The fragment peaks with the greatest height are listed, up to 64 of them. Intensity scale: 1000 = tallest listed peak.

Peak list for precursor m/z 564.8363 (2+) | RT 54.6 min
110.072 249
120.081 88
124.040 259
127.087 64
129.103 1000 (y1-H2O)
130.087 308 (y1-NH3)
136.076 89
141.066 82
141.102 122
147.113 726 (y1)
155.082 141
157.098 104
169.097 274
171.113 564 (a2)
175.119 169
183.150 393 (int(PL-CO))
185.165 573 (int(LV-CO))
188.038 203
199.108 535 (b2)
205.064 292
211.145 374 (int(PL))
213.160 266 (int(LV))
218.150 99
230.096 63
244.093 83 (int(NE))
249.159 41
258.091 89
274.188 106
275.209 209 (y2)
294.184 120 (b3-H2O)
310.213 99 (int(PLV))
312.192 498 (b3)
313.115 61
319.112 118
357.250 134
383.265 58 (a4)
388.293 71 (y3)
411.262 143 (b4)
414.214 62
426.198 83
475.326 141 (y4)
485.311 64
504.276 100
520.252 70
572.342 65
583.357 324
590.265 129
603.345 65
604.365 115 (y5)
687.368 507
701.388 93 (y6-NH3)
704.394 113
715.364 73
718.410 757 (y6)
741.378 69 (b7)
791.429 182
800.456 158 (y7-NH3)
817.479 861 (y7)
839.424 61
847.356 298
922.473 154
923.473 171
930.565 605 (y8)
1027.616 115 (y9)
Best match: TPLVNESLKK - 99%
Chemical formula: C50H89N13O16
Precursor mass error: +2.7 ppm
Explained intensity: 62%
Bonds covered: 9 of 9
Source protein: Centrosomal protein 43 (CEP43, O95684)
Position in protein: 55-64
Organism: Homo sapiens
Observed mass: 1127.658 Da

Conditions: Organism(s): Homo sapiens. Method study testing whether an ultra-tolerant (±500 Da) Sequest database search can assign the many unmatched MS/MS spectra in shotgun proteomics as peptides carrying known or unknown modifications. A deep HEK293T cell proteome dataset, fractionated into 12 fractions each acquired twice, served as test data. Sample details: strain: HEK293T; material: cells; method: Q Exactive, data-dependent MS/MS. Proteins were subjected to digestion with trypsin. Tandem mass spectra were obtained by HCD.